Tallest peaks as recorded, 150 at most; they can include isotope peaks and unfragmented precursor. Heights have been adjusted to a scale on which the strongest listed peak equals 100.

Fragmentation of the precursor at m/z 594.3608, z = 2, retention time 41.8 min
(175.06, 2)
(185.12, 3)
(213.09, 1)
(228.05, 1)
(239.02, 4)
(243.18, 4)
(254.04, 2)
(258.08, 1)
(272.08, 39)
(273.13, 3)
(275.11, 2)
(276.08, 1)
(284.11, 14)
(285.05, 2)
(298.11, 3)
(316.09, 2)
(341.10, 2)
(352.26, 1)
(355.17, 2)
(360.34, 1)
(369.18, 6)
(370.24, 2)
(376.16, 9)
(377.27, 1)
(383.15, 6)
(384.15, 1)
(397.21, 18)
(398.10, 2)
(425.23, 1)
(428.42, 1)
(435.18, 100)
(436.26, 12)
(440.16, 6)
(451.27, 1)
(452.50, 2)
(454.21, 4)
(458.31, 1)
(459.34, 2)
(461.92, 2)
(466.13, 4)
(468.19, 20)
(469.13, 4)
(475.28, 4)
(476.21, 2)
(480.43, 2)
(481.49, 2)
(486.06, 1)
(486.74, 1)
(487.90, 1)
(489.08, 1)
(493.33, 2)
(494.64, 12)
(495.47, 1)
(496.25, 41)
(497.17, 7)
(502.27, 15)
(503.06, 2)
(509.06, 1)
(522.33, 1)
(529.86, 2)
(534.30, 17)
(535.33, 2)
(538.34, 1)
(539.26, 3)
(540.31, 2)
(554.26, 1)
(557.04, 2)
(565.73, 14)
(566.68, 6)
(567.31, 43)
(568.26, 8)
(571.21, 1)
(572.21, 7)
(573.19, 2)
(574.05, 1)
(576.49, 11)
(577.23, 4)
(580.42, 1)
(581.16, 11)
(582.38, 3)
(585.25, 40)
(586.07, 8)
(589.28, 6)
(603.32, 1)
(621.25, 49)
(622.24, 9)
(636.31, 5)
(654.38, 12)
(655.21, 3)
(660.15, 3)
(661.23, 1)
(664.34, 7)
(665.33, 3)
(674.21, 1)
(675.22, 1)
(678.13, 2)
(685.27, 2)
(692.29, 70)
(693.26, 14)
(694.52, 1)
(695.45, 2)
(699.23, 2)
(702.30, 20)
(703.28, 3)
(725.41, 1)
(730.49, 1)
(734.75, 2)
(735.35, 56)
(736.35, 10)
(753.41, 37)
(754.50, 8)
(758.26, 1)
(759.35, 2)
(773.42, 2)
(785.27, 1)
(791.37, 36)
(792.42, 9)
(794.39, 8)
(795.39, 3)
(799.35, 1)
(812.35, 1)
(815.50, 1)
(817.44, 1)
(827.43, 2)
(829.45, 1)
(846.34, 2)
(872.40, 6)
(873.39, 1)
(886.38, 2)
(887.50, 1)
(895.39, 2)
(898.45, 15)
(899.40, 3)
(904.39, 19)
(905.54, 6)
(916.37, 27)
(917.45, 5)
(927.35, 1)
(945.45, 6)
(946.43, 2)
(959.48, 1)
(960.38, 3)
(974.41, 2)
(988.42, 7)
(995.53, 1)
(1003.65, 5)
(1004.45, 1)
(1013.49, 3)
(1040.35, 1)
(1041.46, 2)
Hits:
1. LAVLVASVYPR (0.99)
Elemental formula: C56H94N14O14
Calculated mass: 1186.7074 Da
Mass error: -0.3 ppm
Bond coverage: 9 of 10
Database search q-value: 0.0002
Residues whose order the peaks leave open: L1-A2
Peak assignments: 185.12 = b(2), 272.08 = y(2), 284.11 = b(3), 369.18 = a(4), 397.21 = b(4), 398.10 = b(4)+i, 435.18 = y(3), 436.26 = y(3)+i, 496.25 = b(5), 497.17 = b(5)+i, 502.27 = y(9)^2, 534.30 = y(4), 535.33 = y(4)+i, 567.31 = b(6), 568.26 = b(6)+i, 585.25 = precursor-H2O^2, 621.25 = y(5), 622.24 = y(5)+i, 636.31 = b(7)-H2O, 654.38 = b(7), 655.21 = b(7)+i, 692.29 = y(6), 693.26 = y(6)+i, 735.35 = b(8)-H2O, 736.35 = b(8)-H2O+i, 753.41 = b(8), 754.50 = b(8)+i, 791.37 = y(7), 792.42 = y(7)+i, 898.45 = b(9)-H2O, 899.40 = b(9)-H2O+i, 904.39 = y(8), 905.54 = y(8)+i, 916.37 = b(9), 917.45 = b(9)+i, 1003.65 = y(9), 1004.45 = y(9)+i, 1013.49 = b(10)

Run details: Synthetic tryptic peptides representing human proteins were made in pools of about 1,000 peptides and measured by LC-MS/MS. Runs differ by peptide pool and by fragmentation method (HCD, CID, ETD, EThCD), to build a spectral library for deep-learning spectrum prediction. Recorded for this sample: run type: standard; material: synthetic tryptic peptide pool. Measured on Orbitrap Fusion ETD (CID). MS2 resolution: low (0.5 m/z tolerance). The peptides are synthetic standards.